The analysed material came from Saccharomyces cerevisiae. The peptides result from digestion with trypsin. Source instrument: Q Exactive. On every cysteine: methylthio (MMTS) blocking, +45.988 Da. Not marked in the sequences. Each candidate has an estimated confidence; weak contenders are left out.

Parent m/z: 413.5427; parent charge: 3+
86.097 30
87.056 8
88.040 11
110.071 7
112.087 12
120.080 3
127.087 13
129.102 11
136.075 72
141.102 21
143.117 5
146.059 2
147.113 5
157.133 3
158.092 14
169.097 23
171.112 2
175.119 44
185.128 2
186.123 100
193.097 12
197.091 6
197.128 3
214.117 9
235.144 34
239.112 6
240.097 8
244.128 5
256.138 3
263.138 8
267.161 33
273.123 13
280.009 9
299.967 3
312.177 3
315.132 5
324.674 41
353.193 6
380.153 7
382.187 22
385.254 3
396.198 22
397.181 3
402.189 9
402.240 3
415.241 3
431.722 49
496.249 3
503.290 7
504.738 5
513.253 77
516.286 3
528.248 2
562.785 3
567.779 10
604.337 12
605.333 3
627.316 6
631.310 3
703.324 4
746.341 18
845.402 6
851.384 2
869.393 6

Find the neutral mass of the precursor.
1237.606 Da, from (m/z − 1.00728) × 3.

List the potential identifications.
NVYVDDTTRR (secure)

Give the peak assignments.
87.056 = a1+, 88.040 = immonium D, 112.087 = immonium R-NH3, 136.075 = immonium Y, 158.092 = y1-NH3+, 175.119 = y1+, 186.123 = a2+, 197.091 = b2-NH3+, 214.117 = b2+, 235.144 = internal VY-CO, 263.138 = internal VY, 267.161 = y4++, 324.674 = y5++, 382.187 = y6++, 415.241 = y3-NH3+, 431.722 = y7++, 504.738 = y8-NH3++, 513.253 = y8++, 516.286 = y4-NH3+, 562.785 = y9++, 631.310 = y5-NH3+, 746.341 = y6-NH3+, 845.402 = y7-NH3+